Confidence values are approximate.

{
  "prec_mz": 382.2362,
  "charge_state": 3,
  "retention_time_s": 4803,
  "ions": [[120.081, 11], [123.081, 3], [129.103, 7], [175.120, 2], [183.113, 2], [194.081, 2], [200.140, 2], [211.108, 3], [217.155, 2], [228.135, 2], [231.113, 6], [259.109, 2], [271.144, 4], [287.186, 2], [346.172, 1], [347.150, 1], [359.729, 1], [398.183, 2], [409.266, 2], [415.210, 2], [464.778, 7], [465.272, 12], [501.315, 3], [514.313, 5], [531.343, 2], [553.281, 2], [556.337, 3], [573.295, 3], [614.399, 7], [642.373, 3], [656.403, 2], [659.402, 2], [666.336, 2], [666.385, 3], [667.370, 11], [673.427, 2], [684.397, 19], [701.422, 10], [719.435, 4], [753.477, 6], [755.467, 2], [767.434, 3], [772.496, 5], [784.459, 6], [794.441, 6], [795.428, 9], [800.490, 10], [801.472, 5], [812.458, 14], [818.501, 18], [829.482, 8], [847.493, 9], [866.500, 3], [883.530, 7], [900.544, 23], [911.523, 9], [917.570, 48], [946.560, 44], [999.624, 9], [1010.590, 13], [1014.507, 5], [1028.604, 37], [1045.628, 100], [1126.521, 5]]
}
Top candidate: VQFRLRQVV
Reliability: very strong, 99%
Modified residues: none
Theoretical neutral mass: 1143.6877 Da
Precursor mass error: -0.8 ppm
Explained intensity: 52%
Species: Homo sapiens
Matched peaks: y2 217.16, y4 501.32, y5 614.40, y7 917.57, y8 1045.63, b2 228.14, b6 800.49, b7 2+ 464.78, b8 2+ 514.31, y6-NH3 753.48, y7-NH3 900.54, y8-NH3 1028.60, b2-NH3 211.11, b7-NH3 911.52, b8-NH3 1010.59, a2 200.14, a6 772.50, imm(F) 120.08

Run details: Origin (species): Homo sapiens. Conditions of this sample: material: lung tumor tissue; clinical group: non-small cell lung carcinoma; extract: MHC class I immunoprecipitation (W6/32), eluted peptides. The peptides were analyzed without enzymatic digestion. Instrument: orbitrap.